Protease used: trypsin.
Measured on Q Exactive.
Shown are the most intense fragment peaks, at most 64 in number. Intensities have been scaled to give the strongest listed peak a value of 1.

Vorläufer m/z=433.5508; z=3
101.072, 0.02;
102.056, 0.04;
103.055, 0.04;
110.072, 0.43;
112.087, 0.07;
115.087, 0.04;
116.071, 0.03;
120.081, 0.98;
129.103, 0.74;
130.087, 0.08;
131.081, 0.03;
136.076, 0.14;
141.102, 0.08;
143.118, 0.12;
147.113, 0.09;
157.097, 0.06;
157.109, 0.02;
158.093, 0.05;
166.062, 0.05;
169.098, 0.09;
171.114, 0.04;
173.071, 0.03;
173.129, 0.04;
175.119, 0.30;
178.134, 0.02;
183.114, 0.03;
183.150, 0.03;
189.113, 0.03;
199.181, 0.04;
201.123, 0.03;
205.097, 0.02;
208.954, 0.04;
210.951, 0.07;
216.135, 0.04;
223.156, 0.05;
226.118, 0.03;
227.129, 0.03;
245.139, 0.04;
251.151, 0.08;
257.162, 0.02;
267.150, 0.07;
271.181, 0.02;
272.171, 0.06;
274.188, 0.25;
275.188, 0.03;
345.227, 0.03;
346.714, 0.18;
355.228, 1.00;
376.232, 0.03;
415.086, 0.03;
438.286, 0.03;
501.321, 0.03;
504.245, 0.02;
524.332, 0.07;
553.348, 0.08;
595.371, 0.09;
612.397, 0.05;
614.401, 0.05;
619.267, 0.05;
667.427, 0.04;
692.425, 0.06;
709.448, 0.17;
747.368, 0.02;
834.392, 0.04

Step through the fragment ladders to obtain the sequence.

The precursor is at m/z 433.5508, its charge is 3+, and its neutral mass is 1297.631 Da.

Stepping through the y ions from the C-terminus, beginning from water plus a proton (19.018):
y1 175.119: +156.101 = R
y2 274.188: +99.069 = V
y4 504.245: +230.057 = perhaps D + D
y5 619.267: +115.022 = D
y6 747.368: +128.101 = K
y7 834.392: +87.024 = S
Last y ion to whole peptide (MH+): 464.25 = an unassigned stretch

Putting the steps together: {464.25}SKD{230.057}VR. This is not a full sequence.

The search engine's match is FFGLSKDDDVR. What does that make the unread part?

FFGL weighs 464.242, for the gap of 464.25.
DD weighs 230.054, for the gap of 230.057.
The peptide's calculated mass is 1297.630 Da.

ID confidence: 99%
Annotation: 175.12 = y1+, 274.19 = y2+, 504.25 = y4+, 619.27 = y5+, 747.37 = y6+, 834.39 = y7+, 157.11 = y1-H2O+, 158.09 = y1-NH3+, 257.16 = y2-NH3+, 267.15 = a2+, 112.09 = immonium R-NH3, 120.08 = immonium F